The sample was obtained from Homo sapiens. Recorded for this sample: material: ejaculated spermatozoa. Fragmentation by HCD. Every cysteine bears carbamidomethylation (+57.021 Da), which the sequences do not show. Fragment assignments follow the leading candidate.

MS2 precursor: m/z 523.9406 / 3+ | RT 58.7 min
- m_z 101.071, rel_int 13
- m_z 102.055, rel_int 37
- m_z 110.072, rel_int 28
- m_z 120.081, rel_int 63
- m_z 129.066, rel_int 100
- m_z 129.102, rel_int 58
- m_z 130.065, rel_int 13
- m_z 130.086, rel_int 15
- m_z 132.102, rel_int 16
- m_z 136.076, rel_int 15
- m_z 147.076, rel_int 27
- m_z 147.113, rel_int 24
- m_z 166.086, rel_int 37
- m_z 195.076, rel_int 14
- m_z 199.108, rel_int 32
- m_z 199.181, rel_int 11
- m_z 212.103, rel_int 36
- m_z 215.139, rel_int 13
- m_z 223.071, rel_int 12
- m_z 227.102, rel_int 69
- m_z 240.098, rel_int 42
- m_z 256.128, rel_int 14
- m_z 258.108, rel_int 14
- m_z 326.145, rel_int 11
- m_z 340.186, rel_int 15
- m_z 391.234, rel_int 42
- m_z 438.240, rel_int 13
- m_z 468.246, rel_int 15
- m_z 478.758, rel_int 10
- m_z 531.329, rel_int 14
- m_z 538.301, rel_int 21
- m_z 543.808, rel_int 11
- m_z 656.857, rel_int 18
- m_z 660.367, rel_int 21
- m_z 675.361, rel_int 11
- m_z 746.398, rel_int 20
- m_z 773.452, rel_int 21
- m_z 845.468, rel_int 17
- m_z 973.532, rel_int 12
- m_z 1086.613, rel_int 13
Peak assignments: 101.071 -> immonium Q | 102.055 -> a1 | 110.072 -> immonium H | 120.081 -> immonium F | 129.102 -> y1-H2O | 130.086 -> y1-NH3 | 147.113 -> y1 | 199.108 -> int. PE-CO | 227.102 -> int. PE | 240.098 -> b2-H2O | 258.108 -> b2 | 340.186 -> int. PEI | 391.234 -> y3 | 438.240 -> y11 3+ | 468.246 -> int. QPEI | 478.758 -> y8-NH3 2+ | 538.301 -> y4 | 543.808 -> y9 2+ | 656.857 -> y11 2+ | 675.361 -> y5 | 746.398 -> y6 | 845.468 -> y7 | 973.532 -> y8 | 1086.613 -> y9
Best hit: EQPEIQVAHFPFK
Estimated confidence: 99%
Could also be: none
Formula: C74H108N18O20
Calculated monoisotopic mass: 1568.7987 Da
Precursor mass error: +0.8 ppm
Matched intensity: 62%
Backbone bonds with an ion: 9 of 12
Taxon: Homo sapiens